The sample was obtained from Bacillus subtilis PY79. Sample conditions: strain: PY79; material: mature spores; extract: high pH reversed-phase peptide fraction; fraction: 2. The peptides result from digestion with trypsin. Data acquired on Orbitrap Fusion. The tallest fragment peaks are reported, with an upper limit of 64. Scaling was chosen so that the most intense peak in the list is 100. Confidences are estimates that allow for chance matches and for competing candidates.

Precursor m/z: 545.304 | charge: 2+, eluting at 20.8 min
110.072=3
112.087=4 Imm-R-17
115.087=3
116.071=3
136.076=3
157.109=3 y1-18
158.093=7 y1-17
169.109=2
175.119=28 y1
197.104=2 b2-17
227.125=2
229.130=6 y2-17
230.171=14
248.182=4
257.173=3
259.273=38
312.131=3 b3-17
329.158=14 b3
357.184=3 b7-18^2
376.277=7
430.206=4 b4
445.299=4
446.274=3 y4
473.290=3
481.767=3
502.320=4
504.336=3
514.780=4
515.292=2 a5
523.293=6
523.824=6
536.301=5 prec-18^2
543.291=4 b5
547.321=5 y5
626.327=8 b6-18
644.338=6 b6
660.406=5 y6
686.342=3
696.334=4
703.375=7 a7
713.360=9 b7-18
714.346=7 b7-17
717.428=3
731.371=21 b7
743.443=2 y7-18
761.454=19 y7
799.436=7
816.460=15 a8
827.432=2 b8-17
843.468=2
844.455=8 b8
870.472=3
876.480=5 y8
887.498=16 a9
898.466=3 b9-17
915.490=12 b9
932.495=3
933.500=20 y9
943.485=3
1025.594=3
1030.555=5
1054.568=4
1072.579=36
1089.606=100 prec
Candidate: RGDTLTSIAR
Confidence: very strong
Lower-ranked matches: none
Mods: none; Molecular formula: C44H80N16O16; Monoisotopic mass: 1088.5938 Da; Backbone bonds with an ion: 9 of 9; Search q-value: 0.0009; Measured neutral mass: 1088.593 Da; Residues whose order the peaks leave open: none